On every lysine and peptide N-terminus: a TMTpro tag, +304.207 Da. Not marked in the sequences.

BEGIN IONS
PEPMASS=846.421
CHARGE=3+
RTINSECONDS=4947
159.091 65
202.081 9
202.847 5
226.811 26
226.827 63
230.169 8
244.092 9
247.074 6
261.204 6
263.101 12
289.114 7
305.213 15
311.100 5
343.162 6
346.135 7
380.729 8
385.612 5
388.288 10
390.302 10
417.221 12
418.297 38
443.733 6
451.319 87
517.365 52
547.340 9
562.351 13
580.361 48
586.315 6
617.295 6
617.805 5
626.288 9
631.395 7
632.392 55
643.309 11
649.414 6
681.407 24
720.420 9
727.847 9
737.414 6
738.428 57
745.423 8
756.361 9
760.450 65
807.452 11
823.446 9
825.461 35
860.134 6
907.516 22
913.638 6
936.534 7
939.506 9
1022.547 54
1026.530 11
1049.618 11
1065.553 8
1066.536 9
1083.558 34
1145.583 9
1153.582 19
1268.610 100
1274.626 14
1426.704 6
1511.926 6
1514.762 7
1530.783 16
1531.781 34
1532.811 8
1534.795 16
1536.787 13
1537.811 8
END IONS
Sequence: LVDQFDMDWGSNSGTEK
How sure: 99%
Modifications: only the fixed ones; Elemental formula: C98[13C]14H171N23[15N]4O37S; Matched intensity: 68%; Bond coverage: 16 of 16; Protein match: diguanylate cyclase (Bd1434, Q6MN29); Residues: 47-63; Taxon: Bdellovibrio bacteriovorus; Measured neutral mass: 2536.241 Da
Peak identities: {"159.091": "immonium W", "202.081": "int. SN", "244.092": "int. DQ", "247.074": "int. DM", "263.101": "int. FD", "289.114": "int. SNS", "305.213": "cleaved tag", "343.162": "int. VDQ", "346.135": "int. GSNS", "390.302": "a1", "418.297": "b1", "451.319": "y1", "517.365": "b2", "562.351": "y2-H2O", "580.361": "y2", "632.392": "b3", "681.407": "y3", "720.420": "y4-H2O", "738.428": "y4", "760.450": "b4", "807.452": "y5-H2O", "825.461": "y5", "907.516": "b5", "939.506": "y6", "1022.547": "b6", "1026.530": "y7", "1065.553": "y8-H2O", "1066.536": "y8-NH3", "1083.558": "y8", "1153.582": "b7", "1268.610": "b8"}
Probably co-isolated: IEFELLPEGANR [z=2] - y4 417.221, b2 547.340, y6 643.309, b4 823.446, b5 936.534, b6 1049.618, y10 1145.583, y11 1274.626

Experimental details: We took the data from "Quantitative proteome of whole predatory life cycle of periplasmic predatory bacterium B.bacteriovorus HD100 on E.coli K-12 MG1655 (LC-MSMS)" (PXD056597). The sample under study is from Bdellovibrio bacteriovorus HD100. Experimental condition: strain: HD100 and K-12 MG1655; material: cell pellet; genotype: wild type; medium: Ca/HEPES buffer. Digested with trypsin. MS used: Orbitrap Fusion Lumos.